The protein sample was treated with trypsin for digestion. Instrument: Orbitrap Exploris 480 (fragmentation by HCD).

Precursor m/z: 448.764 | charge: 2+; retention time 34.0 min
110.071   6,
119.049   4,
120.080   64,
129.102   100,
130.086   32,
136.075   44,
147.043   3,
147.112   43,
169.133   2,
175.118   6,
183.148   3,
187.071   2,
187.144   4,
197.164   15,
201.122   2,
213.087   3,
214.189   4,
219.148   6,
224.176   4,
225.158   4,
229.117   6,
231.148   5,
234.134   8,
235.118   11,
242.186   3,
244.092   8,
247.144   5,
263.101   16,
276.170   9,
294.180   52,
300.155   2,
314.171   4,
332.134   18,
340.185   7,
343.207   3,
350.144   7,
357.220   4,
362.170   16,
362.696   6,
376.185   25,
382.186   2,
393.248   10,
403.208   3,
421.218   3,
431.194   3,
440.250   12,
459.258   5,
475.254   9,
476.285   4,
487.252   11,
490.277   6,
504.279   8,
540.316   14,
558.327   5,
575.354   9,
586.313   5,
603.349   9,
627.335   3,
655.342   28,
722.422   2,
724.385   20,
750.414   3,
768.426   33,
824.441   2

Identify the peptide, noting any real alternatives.
* KLDFVFK 99%

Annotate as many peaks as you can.
147.112 = y1 | 294.180 = y2 | 393.248 = y3 | 540.316 = y4 | 655.342 = y5 | 768.426 = y6 | 242.186 = b2 | 504.279 = b4 | 603.349 = b5 | 750.414 = b6 | 129.102 = y1-H2O | 130.086 = y1-NH3 | 276.170 = y2-H2O | 224.176 = b2-H2O | 225.158 = b2-NH3 | 340.185 = b3-NH3 | 487.252 = b4-NH3 | 214.189 = a2 | 476.285 = a4 | 575.354 = a5 | 722.422 = a6 | 440.250 = parent-NH3++ | 201.122 = internal-LD-CO | 219.148 = internal-FV-CO | 229.117 = internal-LD | 247.144 = internal-FV | 263.101 = internal-DF | 362.170 = internal-DFV | 376.185 = internal-LDF | 475.254 = internal-LDFV | 120.080 = immonium F